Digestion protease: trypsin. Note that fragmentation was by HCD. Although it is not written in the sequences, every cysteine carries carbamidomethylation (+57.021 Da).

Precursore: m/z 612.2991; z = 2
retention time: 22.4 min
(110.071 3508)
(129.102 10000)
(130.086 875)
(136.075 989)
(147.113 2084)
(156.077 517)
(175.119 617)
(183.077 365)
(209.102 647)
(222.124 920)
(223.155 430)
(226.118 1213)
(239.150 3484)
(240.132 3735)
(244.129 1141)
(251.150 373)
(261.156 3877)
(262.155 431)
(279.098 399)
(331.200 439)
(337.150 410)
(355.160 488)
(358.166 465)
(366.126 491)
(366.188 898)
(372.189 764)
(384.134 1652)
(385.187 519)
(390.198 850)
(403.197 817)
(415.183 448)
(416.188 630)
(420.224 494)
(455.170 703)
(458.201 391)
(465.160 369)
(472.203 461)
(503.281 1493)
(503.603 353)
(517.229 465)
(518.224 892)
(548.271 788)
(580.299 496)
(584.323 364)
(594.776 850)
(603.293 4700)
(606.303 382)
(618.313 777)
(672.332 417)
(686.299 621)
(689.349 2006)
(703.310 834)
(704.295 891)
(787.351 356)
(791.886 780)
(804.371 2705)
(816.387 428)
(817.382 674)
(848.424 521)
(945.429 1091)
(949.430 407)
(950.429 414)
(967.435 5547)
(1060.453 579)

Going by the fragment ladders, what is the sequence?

The precursor's neutral mass is 1222.584 Da, given m/z 612.2991 and charge 2+.

Here is the y series, read from the C-terminus and starting from water plus a proton (19.018):
y1 147.113: +128.095 = K
y2 261.156: +114.043 = N
y3 390.198: +129.042 = E
y4 503.281: +113.083 = L/I
y5 618.313: +115.032 = D
y6 689.349: +71.036 = A
y7 804.371: +115.022 = D
y8 967.435: +163.064 = Y
Remainder from the last y ion to MH+: 256.16 = a gap consistent with K + Q

Putting the steps together: [gap 256.16]YDADLENK. This is not a full sequence. Mass does not tell L from I, so L stands for either.

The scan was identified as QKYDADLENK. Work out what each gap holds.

Gap 256.16 -> QK (256.154)
The whole peptide comes to 1222.583 Da, against 1222.584 measured.

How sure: very strong
Peak labels: 147.11: y1, 261.16: y2, 390.20: y3, 503.28: y4, 618.31: y5, 689.35: y6, 804.37: y7, 967.44: y8, 548.27: y9++, 420.22: b3, 129.10: y1-H2O, 130.09: y1-NH3, 244.13: y2-NH3, 372.19: y3-H2O, 787.35: y7-NH3, 949.43: y8-H2O, 239.15: b2-H2O, 240.13: b2-NH3, 403.20: b3-NH3, 518.22: b4-NH3, 703.31: b6-H2O, 704.30: b6-NH3, 816.39: b7-H2O, 945.43: b8-H2O, 1060.45: b9-NH3, 603.29: prec-H2O++, 279.10: int YD, 415.18: int DADL, 465.16: int YDAD, 472.20: int DLEN, 136.08: imm. Y, 950.43: y8-H2O iso1